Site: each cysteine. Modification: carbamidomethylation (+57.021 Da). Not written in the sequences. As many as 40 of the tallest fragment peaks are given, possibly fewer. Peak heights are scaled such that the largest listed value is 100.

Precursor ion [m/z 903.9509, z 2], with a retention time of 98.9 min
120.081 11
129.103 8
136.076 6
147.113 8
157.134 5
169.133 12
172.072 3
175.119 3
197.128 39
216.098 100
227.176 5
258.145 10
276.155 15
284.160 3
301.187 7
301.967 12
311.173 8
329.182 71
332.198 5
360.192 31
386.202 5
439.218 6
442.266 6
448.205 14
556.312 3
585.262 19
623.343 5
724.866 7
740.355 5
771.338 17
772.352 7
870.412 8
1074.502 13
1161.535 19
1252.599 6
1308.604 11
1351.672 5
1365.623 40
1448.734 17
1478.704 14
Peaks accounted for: 216.098 b2+, 329.182 b3+, 1365.623 y12+, 1161.535 y10+, 585.262 y5+, 771.338 y6+, 276.155 y2+, 448.205 y4+, 1478.704 y13+, 1074.502 y9+, 120.081 immonium F, 1308.604 y11+, 258.145 y2-H2O+, 311.173 b3-H2O+, 129.103 y1-H2O+, 147.113 y1+, 870.412 y7+, 301.187 a3+, 442.266 b4+, 227.176 internal IL
Proposed peptide: TNILGFSGFVWHGDEK
P(correct): 90%
Modifications: none
Molecular formula: C84H119N21O24
Matched intensity: 69%
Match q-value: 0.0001

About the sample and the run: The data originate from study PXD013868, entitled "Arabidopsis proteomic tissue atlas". Sample source (organism): Arabidopsis thaliana. Sample conditions: strain: Columbia-0; genotype: wild type. Peptides were produced with trypsin as the protease. The spectra come from Q Exactive HF, and fragmentation was by HCD.